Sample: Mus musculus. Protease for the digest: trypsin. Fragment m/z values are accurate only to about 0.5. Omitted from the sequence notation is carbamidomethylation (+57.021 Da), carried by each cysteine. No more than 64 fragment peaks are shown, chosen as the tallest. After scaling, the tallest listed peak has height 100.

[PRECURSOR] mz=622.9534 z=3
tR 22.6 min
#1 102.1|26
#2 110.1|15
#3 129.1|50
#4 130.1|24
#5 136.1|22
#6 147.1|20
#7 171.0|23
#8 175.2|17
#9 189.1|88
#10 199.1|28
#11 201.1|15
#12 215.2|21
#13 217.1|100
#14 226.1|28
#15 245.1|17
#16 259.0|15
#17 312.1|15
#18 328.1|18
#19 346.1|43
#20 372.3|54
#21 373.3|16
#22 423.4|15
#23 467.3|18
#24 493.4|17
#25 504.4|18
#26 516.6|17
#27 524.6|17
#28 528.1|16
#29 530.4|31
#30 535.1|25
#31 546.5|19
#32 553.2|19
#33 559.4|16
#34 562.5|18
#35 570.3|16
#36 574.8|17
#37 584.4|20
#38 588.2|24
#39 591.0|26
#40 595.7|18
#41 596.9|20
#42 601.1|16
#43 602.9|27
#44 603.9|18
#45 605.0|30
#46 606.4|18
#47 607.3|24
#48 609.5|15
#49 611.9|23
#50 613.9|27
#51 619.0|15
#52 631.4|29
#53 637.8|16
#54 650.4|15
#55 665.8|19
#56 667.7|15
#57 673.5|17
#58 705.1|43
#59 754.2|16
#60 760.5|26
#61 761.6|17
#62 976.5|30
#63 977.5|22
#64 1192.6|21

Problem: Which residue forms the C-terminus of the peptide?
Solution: K = lysine.

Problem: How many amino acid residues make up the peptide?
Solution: 17 residues in total.

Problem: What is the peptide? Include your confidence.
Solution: SEEISESESEETSAPKK, almost certain, 99%

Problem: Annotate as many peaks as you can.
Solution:
129.1,y1-H2O
147.1,y1
189.1,a2
199.1,b2-H2O
217.1,b2
328.1,b3-H2O
346.1,b3
372.3,y3
373.3,y3 M+1
530.4,y5
553.2,y10++
596.9,y11++
619.0,b11++
631.4,y6
705.1,y13++
760.5,y7
976.5,y9
977.5,y9 M+1
1192.6,y11

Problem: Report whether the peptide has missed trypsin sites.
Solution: Number missed: 1, directly after K16.

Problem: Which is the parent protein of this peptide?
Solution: Atrophin-1 (Atn1, O35126), residues 73 to 89.